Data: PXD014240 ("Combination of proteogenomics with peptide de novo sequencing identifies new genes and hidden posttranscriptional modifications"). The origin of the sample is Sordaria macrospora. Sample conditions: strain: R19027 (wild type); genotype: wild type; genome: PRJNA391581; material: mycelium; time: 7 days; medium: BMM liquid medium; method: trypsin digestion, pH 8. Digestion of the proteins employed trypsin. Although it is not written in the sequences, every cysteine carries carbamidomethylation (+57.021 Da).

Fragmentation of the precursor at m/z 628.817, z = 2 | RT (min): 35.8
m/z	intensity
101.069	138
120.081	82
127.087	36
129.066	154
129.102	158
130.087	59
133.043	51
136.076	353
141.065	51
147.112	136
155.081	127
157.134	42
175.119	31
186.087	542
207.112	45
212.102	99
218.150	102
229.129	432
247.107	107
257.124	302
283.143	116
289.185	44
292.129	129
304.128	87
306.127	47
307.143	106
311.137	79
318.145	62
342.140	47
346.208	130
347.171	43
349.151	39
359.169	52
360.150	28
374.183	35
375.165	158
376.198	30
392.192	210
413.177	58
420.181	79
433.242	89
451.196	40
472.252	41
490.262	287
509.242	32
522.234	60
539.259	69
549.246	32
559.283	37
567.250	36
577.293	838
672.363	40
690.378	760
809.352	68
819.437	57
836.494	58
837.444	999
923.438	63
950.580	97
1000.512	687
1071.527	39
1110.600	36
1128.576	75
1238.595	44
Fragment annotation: [(147.112, "y1 +K"), (218.150, "y2 +A"), (289.185, "y3 +A"), (346.208, "y4 +G"), (433.242, "y5 +S"), (490.262, "y6 +G"), (577.293, "y7 +S"), (690.378, "y8 +L"), (837.444, "y9 +F"), (1000.512, "y10 +Y"), (1128.576, "y12 +GA"), (129.066, "b2 +GA"), (186.087, "b3 +G"), (257.124, "b4 +A"), (567.250, "b6 +YF"), (129.102, "y1-18"), (130.087, "y1-17"), (472.252, "y6-18"), (559.283, "y7-18"), (672.363, "y8-18"), (819.437, "y9-18"), (549.246, "b6-18"), (229.129, "a4"), (539.259, "a6"), (283.143, "int YF-28"), (292.129, "int GAY"), (311.137, "int YF"), (120.081, "imm(F)"), (136.076, "imm(Y)")]
Potential peptides:
1) GAGAYFLSGSGAAK, confident
Modifications: none
Formula: C56H85N15O18
Theoretical neutral mass: 1255.6197 Da
Matched intensity: 75%
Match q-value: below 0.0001
Protein: NADH-cytochrome b5 reductase (SMACR_02843, A0A8S8ZPZ1)
Location: 52-65
Species: Sordaria macrospora
Termini: one end was not made by the enzyme
Order taken from the database: G1-A2